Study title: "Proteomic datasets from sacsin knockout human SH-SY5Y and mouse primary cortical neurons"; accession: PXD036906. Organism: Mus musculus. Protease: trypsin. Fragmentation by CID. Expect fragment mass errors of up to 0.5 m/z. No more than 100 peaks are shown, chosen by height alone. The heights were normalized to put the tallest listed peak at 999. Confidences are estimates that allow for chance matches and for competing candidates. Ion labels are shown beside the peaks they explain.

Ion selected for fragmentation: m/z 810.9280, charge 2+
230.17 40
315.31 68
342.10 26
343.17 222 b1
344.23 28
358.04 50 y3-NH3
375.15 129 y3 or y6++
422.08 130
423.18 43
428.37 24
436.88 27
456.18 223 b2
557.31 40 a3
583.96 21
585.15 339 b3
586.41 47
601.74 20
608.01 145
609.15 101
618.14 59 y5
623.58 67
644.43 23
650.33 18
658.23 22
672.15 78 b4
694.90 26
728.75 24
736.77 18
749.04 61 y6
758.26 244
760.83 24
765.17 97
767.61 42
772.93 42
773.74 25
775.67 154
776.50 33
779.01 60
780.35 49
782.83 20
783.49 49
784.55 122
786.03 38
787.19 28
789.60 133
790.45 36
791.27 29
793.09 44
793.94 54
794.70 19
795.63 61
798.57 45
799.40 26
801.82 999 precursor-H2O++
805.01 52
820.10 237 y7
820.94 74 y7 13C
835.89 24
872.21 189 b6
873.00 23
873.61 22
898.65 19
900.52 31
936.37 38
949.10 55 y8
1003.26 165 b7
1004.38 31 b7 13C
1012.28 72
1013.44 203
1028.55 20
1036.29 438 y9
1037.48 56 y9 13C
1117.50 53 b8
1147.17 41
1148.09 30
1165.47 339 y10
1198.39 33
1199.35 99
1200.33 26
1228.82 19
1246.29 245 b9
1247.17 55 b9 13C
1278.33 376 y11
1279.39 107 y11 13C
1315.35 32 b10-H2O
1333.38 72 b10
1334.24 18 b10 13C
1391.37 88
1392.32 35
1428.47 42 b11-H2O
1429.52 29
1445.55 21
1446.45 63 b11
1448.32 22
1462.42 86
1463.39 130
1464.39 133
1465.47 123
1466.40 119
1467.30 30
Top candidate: (+229.16)-LLESEAMNESLR
Assignment confidence: very strong
Alternatives: -
PTMs: a TMT 6/10/11-plex tag on the N-terminus | Molecular formula: C65[13C]4H118N17[15N]O24S | Monoisotopic mass: 1619.8392 Da | Explained intensity: 55% | Bonds covered: 11 of 11 | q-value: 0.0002 | From protein: Kinesin-like protein KIF21B (Kif21b, Q9QXL1) | Species: Mus musculus | Precursor neutral mass: 1619.841 Da